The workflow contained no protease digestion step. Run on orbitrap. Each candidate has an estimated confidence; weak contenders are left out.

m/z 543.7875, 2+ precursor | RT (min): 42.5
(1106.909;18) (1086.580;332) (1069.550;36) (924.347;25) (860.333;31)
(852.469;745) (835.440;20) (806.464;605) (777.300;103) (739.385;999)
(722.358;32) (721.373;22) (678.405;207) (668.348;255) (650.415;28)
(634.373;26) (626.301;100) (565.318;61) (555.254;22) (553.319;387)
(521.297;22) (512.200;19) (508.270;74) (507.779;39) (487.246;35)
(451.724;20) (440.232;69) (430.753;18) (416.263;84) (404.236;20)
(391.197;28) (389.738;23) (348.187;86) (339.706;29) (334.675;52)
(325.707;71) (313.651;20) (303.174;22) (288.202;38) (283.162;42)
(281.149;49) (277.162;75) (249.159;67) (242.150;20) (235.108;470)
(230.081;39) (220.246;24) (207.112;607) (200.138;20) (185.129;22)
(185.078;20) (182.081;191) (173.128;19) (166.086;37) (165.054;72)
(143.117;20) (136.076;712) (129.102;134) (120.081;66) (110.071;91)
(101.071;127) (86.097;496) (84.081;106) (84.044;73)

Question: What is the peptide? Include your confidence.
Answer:
* AYLADHQRI	high, 99%

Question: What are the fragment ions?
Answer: 84.044 immonium Q-17; 86.097 immonium L/I; 101.071 immonium Q; 110.071 immonium H; 136.076 immonium Y; 185.129 LA internal; 207.112 a2; 235.108 b2; 277.162 y4(2+); 288.202 y2; 334.675 y5(2+); 348.187 b3; 416.263 y3; 508.270 y8(2+); 553.319 y4; 668.348 y5; 721.373 y6-18; 722.358 y6-17; 739.385 y6; 835.440 y7-17; 852.469 y7